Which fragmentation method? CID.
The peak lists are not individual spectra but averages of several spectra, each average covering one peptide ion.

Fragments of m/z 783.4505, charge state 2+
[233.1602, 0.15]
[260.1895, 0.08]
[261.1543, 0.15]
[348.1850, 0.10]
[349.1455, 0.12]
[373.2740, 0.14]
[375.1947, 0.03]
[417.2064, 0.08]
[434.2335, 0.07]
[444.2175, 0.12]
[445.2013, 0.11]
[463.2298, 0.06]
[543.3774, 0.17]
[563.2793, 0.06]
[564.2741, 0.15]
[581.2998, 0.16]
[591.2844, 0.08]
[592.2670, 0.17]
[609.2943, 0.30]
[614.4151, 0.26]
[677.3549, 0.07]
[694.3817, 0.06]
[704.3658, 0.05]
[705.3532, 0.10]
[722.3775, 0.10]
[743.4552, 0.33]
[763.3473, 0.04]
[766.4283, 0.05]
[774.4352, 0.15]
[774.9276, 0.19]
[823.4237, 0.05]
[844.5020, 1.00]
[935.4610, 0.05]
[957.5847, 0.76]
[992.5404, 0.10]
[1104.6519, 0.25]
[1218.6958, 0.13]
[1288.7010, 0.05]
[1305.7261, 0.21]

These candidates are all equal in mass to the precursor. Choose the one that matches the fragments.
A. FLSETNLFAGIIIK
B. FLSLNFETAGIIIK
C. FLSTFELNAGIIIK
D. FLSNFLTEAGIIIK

Answer D: FLSNFLTEAGIIIK.

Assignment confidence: almost certain, 99%
Fragment assignments: 844.5020 -> y8 | 957.5847 -> y9 | 743.4552 -> y7 | 609.2943 -> b5 | 614.4151 -> y6 | 1104.6519 -> y10 | 1305.7261 -> y12 | 774.9276 -> p-NH3++ | 592.2670 -> b5-NH3 | 543.3774 -> y5 | 581.2998 -> a5 | 774.4352 -> p-H2O++ | 233.1602 -> a2 | 261.1543 -> b2 | 373.2740 -> y3 | 1218.6958 -> y11 | 444.2175 -> b4-H2O | 349.1455 -> internal SNF | 445.2013 -> b4-NH3 | 722.3775 -> b6 | 705.3532 -> b6-NH3 | 348.1850 -> b3 | 591.2844 -> b5-H2O | 694.3817 -> a6 | 704.3658 -> b6-H2O | 823.4237 -> b7 | 375.1947 -> internal NFL